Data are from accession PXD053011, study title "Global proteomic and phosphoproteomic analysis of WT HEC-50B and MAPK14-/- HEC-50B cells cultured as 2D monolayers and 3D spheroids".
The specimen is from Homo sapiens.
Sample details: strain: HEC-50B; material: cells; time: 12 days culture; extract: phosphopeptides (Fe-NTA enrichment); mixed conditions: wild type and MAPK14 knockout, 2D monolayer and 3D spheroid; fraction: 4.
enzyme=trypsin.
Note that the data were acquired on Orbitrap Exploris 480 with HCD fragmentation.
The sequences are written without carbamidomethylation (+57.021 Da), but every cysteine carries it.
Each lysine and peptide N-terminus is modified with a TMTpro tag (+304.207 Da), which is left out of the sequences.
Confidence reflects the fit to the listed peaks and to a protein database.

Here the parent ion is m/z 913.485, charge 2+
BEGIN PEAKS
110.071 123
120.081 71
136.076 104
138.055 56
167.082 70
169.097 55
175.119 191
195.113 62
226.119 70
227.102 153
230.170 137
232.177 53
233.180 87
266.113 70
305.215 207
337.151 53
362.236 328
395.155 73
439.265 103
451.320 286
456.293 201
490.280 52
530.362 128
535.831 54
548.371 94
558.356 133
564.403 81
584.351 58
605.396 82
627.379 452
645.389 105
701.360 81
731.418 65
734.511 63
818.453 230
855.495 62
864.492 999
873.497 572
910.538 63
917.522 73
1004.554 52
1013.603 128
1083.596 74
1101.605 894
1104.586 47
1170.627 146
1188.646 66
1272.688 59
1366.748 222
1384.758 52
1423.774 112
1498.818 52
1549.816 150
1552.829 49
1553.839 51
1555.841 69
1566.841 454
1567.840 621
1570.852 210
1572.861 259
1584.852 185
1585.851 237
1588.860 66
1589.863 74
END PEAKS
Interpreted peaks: precursor-H3PO4²⁺ (864.492), y10 (1101.605), b4-H3PO4 (627.379), b1 (362.236), y7 (818.453), y13-H3PO4 (1366.748), whole tag (305.215), y4 (456.293), y1 (175.119), y11-H3PO4 (1170.627), b3 (558.356), a3 (530.362), y4-NH3 (439.265), y10-H2O (1083.596), y8 (917.522), imm F (120.081), int. QP (226.119), y6 (731.418), b7-H3PO4 (910.538), b10-H3PO4 (1272.688), y5 (584.351), y9 (1004.554)
Potential peptides:
1) GPVS[+79.9663]PSVSFQPLAR (near certain)
Calculated monoisotopic mass: 1824.9460 Da
Matched intensity: 47%
Backbone bonds with an ion: 10 of 13
Order not fixed by the main ion series: P2-V3, P11-A13